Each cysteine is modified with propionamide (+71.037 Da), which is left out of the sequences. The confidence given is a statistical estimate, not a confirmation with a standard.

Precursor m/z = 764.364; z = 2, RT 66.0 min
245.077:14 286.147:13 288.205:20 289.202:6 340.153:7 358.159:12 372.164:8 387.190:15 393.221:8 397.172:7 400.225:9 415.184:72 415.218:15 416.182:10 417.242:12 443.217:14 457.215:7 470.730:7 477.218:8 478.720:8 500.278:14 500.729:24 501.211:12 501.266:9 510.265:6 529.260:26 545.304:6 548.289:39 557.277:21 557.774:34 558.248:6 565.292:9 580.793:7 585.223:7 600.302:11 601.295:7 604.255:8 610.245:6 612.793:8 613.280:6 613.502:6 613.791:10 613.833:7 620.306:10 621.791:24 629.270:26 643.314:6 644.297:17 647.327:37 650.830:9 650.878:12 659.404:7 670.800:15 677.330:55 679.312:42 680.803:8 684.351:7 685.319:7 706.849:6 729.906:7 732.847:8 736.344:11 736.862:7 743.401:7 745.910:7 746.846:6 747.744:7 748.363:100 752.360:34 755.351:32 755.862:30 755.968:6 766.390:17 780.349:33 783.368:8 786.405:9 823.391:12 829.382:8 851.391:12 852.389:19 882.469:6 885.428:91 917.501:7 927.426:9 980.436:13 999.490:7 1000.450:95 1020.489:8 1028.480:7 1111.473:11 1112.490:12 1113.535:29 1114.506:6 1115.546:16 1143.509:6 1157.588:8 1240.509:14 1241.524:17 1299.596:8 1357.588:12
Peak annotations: y2 +LR at 288.205 | y3 +E at 417.242 | y4 +M at 548.289 | y5 +E at 677.330 | y6 +A at 748.363 | y7 +H at 885.428 | y7 2+ at 443.217 | y8 +D at 1000.450 | y8 2+ at 500.729 | y9 +I at 1113.535 | y9 2+ at 557.277 | y10 2+ +E at 621.791 | y11 +D at 1357.588 | y11 2+ at 679.312 | b4 at 415.184 | b7 +IDH at 780.349 | b8 +A at 851.391 | b9 +E at 980.436 | b10 +M at 1111.473 | b11 +E at 1240.509 | y3-NH3 at 400.225 | y10-H2O 2+ at 612.793 | y10-NH3 2+ at 613.280 | y11-NH3 2+ at 670.800 | b4-H2O at 397.172 | b5-H2O at 510.265 | a4 at 387.190 | a7 at 752.360 | a8 at 823.391 | precursor-H2O 2+ at 755.351 | int. DE at 245.077 | int. LDE-H2O at 340.153 | int. LDE at 358.159
Best match: GLDEIDHAEMELR (firm)
Modifications: none
Chemical formula: C63H102N18O24S
Intensity explained: 57%
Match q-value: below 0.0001
Protein match: Plasma membrane calcium-transporting ATPase 4 (ATP2B4, P23634)
Species: Homo sapiens
Observed mass: 1526.713 Da
Specificity: one end was not made by the enzyme

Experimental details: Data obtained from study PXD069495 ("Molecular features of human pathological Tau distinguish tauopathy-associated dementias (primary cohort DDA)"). Species of origin: Homo sapiens. Sample conditions: material: cerebral cortex; clinical group: chronic traumatic encephalopathy; extract: sarkosyl-insoluble fraction. The sample was digested using trypsin. Data were collected on timsTOF Pro.